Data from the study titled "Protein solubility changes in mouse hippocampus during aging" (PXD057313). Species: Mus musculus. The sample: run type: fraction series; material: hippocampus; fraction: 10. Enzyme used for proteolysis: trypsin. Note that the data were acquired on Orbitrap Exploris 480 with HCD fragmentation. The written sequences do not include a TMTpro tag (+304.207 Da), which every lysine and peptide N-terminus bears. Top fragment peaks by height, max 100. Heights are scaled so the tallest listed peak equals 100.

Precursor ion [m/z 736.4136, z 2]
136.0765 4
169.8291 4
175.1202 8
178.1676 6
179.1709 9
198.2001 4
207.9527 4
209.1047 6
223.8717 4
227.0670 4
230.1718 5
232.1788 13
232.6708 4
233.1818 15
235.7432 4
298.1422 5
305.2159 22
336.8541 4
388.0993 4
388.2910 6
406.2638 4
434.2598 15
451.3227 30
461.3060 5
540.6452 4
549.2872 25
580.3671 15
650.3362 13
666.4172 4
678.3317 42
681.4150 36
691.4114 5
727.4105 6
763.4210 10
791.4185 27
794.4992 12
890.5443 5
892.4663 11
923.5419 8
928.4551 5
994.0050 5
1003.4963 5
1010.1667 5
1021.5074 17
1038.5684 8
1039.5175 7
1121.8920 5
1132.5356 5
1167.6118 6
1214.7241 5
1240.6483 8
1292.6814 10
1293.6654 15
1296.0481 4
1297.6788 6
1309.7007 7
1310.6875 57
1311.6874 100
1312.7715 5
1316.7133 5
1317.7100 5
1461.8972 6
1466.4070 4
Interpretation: EDEITEK
Certainty: toss-up
Close rivals: EDELTEK - toss-up
Interpreted peaks for the first candidate: 305.2159 tag ion | 406.2638 a1 | 434.2598 b1 | 451.3227 y1 | 549.2872 b2 | 580.3671 y2 | 650.3362 a3 | 678.3317 b3 | 681.4150 y3 | 727.4105 precursor-H2O²⁺ | 763.4210 a4 | 791.4185 b4 | 794.4992 y4 | 892.4663 b5 | 923.5419 y5 | 1003.4963 b6-H2O | 1021.5074 b6 | 1038.5684 y6